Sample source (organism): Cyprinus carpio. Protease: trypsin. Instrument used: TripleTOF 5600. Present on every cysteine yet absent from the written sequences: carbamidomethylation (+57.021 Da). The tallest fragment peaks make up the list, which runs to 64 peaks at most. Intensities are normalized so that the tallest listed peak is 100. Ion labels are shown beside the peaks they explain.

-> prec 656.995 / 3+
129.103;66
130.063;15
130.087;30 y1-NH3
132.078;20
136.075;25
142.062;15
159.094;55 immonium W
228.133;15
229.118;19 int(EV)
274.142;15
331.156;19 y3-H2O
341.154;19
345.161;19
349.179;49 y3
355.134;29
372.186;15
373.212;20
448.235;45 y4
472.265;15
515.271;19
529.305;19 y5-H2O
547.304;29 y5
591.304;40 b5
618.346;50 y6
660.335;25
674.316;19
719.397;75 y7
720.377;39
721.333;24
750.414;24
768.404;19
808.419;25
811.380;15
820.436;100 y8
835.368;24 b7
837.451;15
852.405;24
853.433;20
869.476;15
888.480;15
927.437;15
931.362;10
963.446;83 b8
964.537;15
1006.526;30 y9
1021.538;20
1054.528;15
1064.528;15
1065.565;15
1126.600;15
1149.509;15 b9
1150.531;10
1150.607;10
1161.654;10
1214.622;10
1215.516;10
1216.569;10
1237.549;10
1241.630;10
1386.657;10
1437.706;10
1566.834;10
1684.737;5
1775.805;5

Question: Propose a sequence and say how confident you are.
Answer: KFSEVEDQWTTAVVDSK
Confidence: 90%

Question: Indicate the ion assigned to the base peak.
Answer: The ion y8 accounts for m/z 820.436: the last 8 residues (TTAVVDSK), charge 1+.

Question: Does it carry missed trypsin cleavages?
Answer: Missed cleavage count: 1; located after K1.

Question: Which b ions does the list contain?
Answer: b5, b7, b8 and b9.